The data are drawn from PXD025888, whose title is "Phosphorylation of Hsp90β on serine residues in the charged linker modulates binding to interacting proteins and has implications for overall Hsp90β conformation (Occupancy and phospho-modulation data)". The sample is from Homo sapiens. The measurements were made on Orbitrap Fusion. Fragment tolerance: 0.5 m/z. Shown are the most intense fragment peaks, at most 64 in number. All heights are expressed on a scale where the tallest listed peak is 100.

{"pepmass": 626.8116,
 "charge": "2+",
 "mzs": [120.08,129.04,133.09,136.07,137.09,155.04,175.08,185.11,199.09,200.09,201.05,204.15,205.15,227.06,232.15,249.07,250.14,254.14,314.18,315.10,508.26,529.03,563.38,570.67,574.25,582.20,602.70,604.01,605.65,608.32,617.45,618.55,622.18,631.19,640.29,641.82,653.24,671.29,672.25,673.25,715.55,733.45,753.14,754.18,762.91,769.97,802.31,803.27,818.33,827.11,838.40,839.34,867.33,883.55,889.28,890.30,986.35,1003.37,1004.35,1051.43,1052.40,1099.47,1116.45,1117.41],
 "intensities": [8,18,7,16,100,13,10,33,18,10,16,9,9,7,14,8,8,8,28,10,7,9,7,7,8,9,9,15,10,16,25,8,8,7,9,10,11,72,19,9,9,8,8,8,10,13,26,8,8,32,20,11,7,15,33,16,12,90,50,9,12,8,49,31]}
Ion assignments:
y1: 185.11
y2: 314.18
y4: 574.25
y5: 671.29
y6: 802.31
y7: 889.28
y8: 1003.37
y9: 1116.45
b2: 250.14
b5: 582.20
y5-H2O: 653.24
y8-NH3: 986.35
y9-NH3: 1099.47
b2-H2O: 232.15
b9-NH3: 1051.43
y5 M+1: 672.25
y6 M+1: 803.27
y7 M+1: 890.30
y8 M+1: 1004.35
y9 M+1: 1117.41
Likeliest peptide: K(+8)LNSMPMEER(+10) [confident]
Formula: C38[13C]12H87N9[15N]6O17S2
Matched intensity: 48%
Bond coverage: 8 of 9
Precursor neutral mass: 1251.609 Da